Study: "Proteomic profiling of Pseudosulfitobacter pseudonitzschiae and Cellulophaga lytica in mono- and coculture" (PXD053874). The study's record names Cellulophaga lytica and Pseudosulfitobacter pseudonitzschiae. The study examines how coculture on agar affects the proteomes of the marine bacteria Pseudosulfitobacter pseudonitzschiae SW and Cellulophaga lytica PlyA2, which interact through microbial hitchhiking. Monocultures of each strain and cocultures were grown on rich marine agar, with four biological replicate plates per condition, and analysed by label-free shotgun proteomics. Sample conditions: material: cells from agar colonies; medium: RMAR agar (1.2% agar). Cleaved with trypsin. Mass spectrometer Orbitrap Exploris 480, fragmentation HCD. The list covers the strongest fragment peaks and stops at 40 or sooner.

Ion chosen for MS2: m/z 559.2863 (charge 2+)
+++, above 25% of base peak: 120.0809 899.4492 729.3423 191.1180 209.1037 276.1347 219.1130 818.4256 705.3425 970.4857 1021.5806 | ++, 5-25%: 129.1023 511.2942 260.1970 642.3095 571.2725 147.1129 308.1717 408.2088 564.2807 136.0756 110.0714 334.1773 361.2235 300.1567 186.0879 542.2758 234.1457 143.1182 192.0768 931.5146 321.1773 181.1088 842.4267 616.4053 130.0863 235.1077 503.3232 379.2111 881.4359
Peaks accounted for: 147.1129 [y1 +K], 234.1457 [y2 +S], 321.1773 [y3 +S], 408.2088 [y4 +S], 571.2725 [y5 +Y], 642.3095 [y6 +A], 729.3423 [y7 +S], 842.4267 [y8 +L], 899.4492 [y9 +G], 970.4857 [y10 +A], 219.1130 [b2 +FA], 276.1347 [b3 +G], 129.1023 [y1-H2O], 130.0863 [y1-NH3], 881.4359 [y9-H2O], 191.1180 [a2], 235.1077 [internal AY], 120.0809 [Imm-F], 136.0756 [Imm-Y]
Matches:
- FAGLSAYSSSK, 0.90
PTMs: none | Molecular formula: C50H76N12O17 | Calculated mass: 1116.5451 Da | Explained intensity: 64% | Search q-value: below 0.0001 | Protein: Short-chain dehydrogenase/reductase SDR (Celly_2074, F0REC0) | Measured neutral mass: 1116.558 Da
Likely co-fragmented peptide: AHVAYIPNGHIVGLSK (3+), giving 209.1037 [b2], 308.1717 [b3], 379.2111 [b4], 503.3232 [y5], 542.2758 [b5], 616.4053 [y6], 1021.5806 [y10]